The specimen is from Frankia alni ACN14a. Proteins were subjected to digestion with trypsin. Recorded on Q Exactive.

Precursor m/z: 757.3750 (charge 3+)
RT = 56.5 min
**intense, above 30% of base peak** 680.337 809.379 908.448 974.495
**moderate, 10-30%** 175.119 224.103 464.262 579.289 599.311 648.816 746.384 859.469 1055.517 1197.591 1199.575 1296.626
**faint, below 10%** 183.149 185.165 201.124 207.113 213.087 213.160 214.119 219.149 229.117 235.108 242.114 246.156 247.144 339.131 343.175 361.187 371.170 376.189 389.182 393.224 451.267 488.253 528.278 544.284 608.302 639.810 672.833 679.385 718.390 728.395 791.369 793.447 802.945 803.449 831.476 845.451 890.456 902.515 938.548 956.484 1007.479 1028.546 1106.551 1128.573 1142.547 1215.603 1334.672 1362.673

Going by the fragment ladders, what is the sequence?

For precursor m/z 757.3750 and charge 3+: neutral mass 2269.103 Da.

The y ions, taken from the C-terminus, build up from water plus a proton (19.018):
y1 175.119: +156.101 = R
y2 246.156: +71.037 = A
y3 393.224: +147.068 = F
y4 464.262: +71.038 = A
y5 579.289: +115.027 = D
y6 680.337: +101.048 = T
y7 809.379: +129.042 = E
y8 908.448: +99.069 = V
y9 1055.517: +147.069 = F
y10 1142.547: +87.030 = S
y11 1199.575: +57.028 = G
y12 1296.626: +97.051 = P
The whole peptide (MH+) lies 973.48 above the last y ion, matching residues left unassigned

b ladder as read from the N-terminus, with a proton (1.007) as the base:
b? 528.278: +527.271 = residues left unassigned
b? 599.311: +71.033 = A
b? 746.384: +147.073 = F
b? 859.469: +113.085 = L/I
b? 974.495: +115.026 = D
b? 1128.573: +154.078 = tentatively G + P, order unknown
b? 1215.603: +87.030 = S
b? 1362.673: +147.070 = F

These steps get as far as [527.271]AFLDPGSFVETDAFAR, leaving the gaps open. Any L could be I.

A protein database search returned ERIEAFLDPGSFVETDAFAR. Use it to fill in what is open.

527.271 Da is ERIE, whose residues add up to 527.270.
Total: 2269.102 Da calculated, 2269.103 Da from the precursor.

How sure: 99%
Labelled peaks:
175.119  y1
207.113  int SF-28
213.087  int DP
219.149  int FV-28
224.103  int PGS-18
235.108  int SF
242.114  int PGS
246.156  y2
247.144  int FV
376.189  int FLD
389.182  int PGSF
393.224  y3
464.262  y4
488.253  int PGSFV
528.278  b4
579.289  y5
599.311  b5
608.302  b11^2+
639.810  y12-18^2+
648.816  y12^2+
672.833  b12-18^2+
680.337  y6
718.390  a6
746.384  b6
791.369  y7-18
809.379  y7
831.476  a7
859.469  b7
908.448  y8
956.484  b8-18
974.495  b8
1055.517  y9
1128.573  b10
1142.547  y10
1197.591  b11-18
1199.575  y11
1215.603  b11
1296.626  y12
1334.672  a12
1362.673  b12
Likely co-fragmented peptide: DLAHVLDDGAVVEPIAIGSPAGR, charge 3, m/z 758.07; its peaks: b2 229.117, y6 544.284, y10 938.548, b10 1007.479, b11 1106.551